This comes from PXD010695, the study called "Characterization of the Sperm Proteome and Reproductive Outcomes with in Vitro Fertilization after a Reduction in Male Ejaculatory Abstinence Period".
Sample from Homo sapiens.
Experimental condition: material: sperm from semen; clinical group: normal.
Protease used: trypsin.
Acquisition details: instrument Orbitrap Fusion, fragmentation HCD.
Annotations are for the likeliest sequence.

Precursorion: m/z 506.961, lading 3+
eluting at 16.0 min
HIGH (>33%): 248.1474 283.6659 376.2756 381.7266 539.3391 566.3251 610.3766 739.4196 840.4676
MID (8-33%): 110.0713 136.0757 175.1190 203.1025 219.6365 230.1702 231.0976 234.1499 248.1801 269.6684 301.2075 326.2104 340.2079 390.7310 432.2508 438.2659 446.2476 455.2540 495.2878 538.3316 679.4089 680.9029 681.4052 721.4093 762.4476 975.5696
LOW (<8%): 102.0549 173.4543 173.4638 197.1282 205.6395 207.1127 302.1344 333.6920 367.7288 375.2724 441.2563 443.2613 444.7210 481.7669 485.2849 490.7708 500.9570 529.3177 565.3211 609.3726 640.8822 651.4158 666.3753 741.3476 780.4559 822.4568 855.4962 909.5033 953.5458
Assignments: 376.2756 is y1, 539.3391 is y2, 610.3766 is y3, 739.4196 is y4, 840.4676 is y5, 953.5458 is y6, 301.2075 is b1, 438.2659 is b2, 219.6365 is b2++, 495.2878 is b3, 248.1474 is b3++, 566.3251 is b4, 283.6659 is b4++, 679.4089 is b5, 340.2079 is b5++, 780.4559 is b6, 390.7310 is b6++, 909.5033 is b7, 455.2540 is b7++, 490.7708 is b8++, 721.4093 is y4-H2O, 822.4568 is y5-H2O, 762.4476 is b6-H2O, 381.7266 is b6-H2O++, 446.2476 is b7-H2O++, 481.7669 is b8-H2O++, 538.3316 is a4, 651.4158 is a5, 500.9570 is parent-H2O+++, 203.1025 is internal-TE-CO, 231.0976 is internal-TE, 302.1344 is internal-TEA, 102.0549 is imm(E), 110.0713 is imm(H), 136.0757 is imm(Y), 230.1702 is tag ion
Shortlist: {"[TMT6plex]-AHGALTEAYK[TMT6plex]": "confident, 99%"}
Theoretical neutral mass: 1517.8608 Da; Explained intensity: 82%; Bond coverage: 9 of 9; Protein's organism: Homo sapiens; Residues the ladder does not order: none